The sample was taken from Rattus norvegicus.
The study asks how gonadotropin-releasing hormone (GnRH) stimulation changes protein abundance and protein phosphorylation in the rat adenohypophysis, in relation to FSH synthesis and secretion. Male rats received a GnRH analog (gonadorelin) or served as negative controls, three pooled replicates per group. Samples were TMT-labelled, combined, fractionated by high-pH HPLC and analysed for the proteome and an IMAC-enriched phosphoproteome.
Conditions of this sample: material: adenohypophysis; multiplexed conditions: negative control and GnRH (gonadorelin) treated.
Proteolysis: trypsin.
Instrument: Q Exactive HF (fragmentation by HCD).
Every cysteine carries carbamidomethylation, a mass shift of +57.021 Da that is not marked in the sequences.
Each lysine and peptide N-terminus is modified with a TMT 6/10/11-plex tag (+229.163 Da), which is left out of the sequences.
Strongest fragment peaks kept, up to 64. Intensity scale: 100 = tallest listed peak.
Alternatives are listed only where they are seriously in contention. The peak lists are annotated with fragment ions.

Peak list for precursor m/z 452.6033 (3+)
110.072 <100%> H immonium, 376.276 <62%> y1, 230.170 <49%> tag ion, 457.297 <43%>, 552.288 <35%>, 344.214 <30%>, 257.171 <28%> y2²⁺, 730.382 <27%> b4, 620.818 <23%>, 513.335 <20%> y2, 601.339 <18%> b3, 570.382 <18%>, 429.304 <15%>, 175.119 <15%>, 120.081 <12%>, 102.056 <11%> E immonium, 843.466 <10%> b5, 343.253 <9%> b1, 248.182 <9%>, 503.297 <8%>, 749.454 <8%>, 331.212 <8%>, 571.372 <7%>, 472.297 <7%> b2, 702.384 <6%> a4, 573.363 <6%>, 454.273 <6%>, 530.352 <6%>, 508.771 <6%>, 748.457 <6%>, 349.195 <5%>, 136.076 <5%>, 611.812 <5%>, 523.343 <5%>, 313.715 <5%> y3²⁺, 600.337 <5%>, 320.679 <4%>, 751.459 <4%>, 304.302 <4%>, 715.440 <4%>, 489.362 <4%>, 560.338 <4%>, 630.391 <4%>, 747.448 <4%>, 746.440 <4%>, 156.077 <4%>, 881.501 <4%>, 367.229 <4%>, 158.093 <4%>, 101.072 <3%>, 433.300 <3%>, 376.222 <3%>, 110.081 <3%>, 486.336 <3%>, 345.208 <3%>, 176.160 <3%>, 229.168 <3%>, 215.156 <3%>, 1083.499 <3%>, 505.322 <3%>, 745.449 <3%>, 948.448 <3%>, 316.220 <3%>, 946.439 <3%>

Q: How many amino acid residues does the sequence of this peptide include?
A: Residue count: 7.

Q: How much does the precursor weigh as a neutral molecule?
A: In daltons, 1354.788, from (m/z − 1.00728) × 3.

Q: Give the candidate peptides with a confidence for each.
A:
- LEEELHK, probability 95%

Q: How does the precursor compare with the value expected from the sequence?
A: Referenced to the computed m/z of 452.6027, the error is +1.4 ppm.

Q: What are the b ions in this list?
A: b1, b2, b3, b4 and b5.

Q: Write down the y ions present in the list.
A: y1, y2 and y3.

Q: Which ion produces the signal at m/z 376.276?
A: The ion y1 gives the peak at m/z 376.276; it corresponds to the last residue (K), charge 1+.